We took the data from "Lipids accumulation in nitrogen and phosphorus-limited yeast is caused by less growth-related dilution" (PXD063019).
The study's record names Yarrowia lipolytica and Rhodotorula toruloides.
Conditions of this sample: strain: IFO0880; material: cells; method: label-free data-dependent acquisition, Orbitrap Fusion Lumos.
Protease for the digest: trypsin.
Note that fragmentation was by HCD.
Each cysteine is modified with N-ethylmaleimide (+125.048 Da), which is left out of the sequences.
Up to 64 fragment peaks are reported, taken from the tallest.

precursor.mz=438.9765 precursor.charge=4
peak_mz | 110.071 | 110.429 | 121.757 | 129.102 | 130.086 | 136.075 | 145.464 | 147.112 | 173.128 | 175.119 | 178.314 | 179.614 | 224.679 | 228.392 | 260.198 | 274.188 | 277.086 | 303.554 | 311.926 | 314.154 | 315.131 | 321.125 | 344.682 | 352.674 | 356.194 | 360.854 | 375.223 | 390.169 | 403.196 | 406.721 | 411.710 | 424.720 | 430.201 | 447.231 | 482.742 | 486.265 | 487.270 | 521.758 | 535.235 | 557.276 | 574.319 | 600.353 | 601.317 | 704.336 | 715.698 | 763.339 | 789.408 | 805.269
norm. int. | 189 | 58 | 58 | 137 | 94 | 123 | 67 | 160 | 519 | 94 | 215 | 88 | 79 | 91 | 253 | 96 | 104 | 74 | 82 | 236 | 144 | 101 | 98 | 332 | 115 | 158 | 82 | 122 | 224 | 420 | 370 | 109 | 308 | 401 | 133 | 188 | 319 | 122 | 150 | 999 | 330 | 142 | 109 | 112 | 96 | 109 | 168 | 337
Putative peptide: KAHEDIQAASQAQDIK
Confidence: 90%
Matched intensity: 31% | Bond coverage: 7 of 15 | Precursor neutral mass: 1751.877 Da | Termini: one end was not made by the enzyme | Order not shown by the fragments: K1-Q7, S10-Q11, A12-Q13
Assignments:
110.071 → Imm-H
129.102 → y(1)-H2O+
130.086 → y(1)-NH3+
147.112 → y(1)+
260.198 → y(2)+
315.131 → int(AQD)
375.223 → y(3)+
403.196 → b(7)-NH3++
411.710 → b(7)++
447.231 → b(8)++
482.742 → b(9)++
521.758 → y(10)-NH3++
574.319 → y(5)+
789.408 → y(7)+